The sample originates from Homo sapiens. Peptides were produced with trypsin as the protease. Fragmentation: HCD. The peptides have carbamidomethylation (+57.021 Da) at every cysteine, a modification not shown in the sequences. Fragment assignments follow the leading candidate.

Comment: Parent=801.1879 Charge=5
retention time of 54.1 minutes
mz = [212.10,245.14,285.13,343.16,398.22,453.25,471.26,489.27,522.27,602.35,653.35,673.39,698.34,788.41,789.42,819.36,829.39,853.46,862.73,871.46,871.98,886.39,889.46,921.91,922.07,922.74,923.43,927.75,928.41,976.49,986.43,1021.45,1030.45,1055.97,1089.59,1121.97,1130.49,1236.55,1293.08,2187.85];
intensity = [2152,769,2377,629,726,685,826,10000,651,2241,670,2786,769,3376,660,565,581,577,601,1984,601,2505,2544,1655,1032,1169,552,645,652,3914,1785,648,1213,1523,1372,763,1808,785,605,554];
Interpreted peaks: 489.27 is y5, 245.14 is y5++, 602.35 is y6 +L, 673.39 is y7 +A, 788.41 is y8 +D, 889.46 is y9 +T, 976.49 is y10 +S, 1089.59 is y11 +L, 871.46 is y17++, 285.13 is b2 +FH, 398.22 is b3 +I, 698.34 is b5 +NW, 886.39 is b14++, 921.91 is b15++ +A, 986.43 is b16++ +E, 1130.49 is b19++ +SSN, 471.26 is y5-H2O, 1021.45 is b17-NH3++, 1121.97 is b19-NH3++, 212.10 is NP internal, 343.16 is PSAS internal, 453.25 is PNLQ internal
Assignment: FHINWEDNTEKLEDAESSNPNLQSLLSTDALPSASK via the M+1 peak
Chance of being right: 90%
Chemical formula: C172H266N46O64
Calculated monoisotopic mass: 3999.8974 Da
Share of listed intensity explained: 77%
Protein: Histone chaperone ASF1A (ASF1A, Q9Y294)
Position in protein: 149-184
Organism: Homo sapiens
Precursor neutral mass: 4000.903 Da (M+1 peak)
Residues whose order the peaks leave open: F1-H2, N4-W5, E6-D14, S17-N19, P20-L25, P32-K36